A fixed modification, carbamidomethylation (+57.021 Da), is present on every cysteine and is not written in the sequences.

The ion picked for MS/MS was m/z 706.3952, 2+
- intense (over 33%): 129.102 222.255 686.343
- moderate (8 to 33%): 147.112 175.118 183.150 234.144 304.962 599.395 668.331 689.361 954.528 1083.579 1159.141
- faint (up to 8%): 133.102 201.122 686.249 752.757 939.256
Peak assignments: 147.11 is y1 +K | 234.14 is y2 +S | 954.53 is y8 | 1083.58 is y9 +E | 129.10 is y1-18
What it could be:
  KTVETLQHQLSK (prob. 90%)
Modified residues: none | Molecular formula: C61H106N18O20 | Theoretical neutral mass: 1410.7831 Da | Precursor error: -5.1 ppm | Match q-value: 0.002 | Protein: GRIP and coiled-coil domain-containing protein 2 (Gcc2, Q8CHG3) | Position in protein: 1448-1459 | Species: Mus musculus | Neutral mass: 1410.776 Da | Residues the ladder does not order: K1-V3, T5-L10

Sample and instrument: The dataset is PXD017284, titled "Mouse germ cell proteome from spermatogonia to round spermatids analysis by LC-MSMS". The sample was sourced from Mus musculus. Recorded for this sample: material: male germ cells; fraction: fraction 3. Proteins were subjected to digestion with trypsin. Acquired on Q Exactive HF with HCD.